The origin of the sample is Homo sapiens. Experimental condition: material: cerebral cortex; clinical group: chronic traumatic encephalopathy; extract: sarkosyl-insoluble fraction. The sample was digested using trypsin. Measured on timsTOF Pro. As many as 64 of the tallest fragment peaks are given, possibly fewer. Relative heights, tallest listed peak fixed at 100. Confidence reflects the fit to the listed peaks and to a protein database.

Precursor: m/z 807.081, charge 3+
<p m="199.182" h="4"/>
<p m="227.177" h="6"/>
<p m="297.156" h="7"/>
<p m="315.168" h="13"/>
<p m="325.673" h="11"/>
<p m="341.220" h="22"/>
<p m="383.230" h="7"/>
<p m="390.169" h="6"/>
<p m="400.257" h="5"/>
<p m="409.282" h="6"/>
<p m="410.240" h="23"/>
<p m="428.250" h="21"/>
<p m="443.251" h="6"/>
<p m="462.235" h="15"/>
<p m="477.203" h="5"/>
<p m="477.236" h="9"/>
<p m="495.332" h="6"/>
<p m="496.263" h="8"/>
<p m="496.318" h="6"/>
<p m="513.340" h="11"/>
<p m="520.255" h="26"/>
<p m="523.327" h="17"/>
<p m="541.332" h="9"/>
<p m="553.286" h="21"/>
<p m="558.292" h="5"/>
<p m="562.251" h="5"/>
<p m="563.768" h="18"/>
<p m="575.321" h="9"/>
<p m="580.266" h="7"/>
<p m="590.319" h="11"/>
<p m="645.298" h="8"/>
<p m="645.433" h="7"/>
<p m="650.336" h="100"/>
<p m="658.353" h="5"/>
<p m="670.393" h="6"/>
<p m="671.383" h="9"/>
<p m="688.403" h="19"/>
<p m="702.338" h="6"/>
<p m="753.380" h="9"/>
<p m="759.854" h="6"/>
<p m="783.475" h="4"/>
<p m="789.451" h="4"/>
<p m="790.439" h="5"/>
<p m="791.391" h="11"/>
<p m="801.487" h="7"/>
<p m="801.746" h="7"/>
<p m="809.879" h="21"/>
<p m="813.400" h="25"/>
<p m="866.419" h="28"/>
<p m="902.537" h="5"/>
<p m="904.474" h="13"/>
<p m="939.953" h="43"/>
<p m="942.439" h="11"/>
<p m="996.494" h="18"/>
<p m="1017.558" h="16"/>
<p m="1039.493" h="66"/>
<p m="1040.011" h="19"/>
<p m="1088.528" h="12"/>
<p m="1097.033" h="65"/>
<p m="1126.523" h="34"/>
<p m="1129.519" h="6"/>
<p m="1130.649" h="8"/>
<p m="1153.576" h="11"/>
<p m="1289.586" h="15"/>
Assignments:
* 496.263 = y4
* 553.286 = y5
* 650.336 = y6
* 325.673 = y6^2+
* 813.400 = y7
* 942.439 = y8
* 1039.493 = y9
* 520.255 = y9^2+
* 1126.523 = y10
* 563.768 = y10^2+
* 1289.586 = y11
* 645.298 = y11^2+
* 809.879 = y14^2+
* 866.419 = y15^2+
* 939.953 = y16^2+
* 996.494 = y17^2+
* 1040.011 = y18^2+
* 1097.033 = y19^2+
* 1153.576 = y20^2+
* 227.177 = b2
* 341.220 = b3
* 428.250 = b4
* 541.332 = b5
* 688.403 = b6
* 801.487 = b7
* 902.537 = b8
* 1017.558 = b9
* 1130.649 = b10
* 1088.528 = y19-NH3^2+
* 410.240 = b4-H2O
* 523.327 = b5-H2O
* 670.393 = b6-H2O
* 671.383 = b6-NH3
* 783.475 = b7-H2O
* 199.182 = a2
* 400.257 = a4
* 513.340 = a5
* 297.156 = internal INS-H2O
* 315.168 = internal INS
* 443.251 = internal LTDL
* 462.235 = internal NSLF
* 477.236 = internal FLTD
Peptide call: LINSLFLTDLYSPEYPGPSHR
Certainty: very strong, 99%
From protein: Septin-7 (SEPTIN7, Q16181)
Location: 66-86
Taxon: Homo sapiens
Neutral mass: 2418.221 Da
Peptide ends: one end was not made by the enzyme
Residues whose order the peaks leave open: P18-R21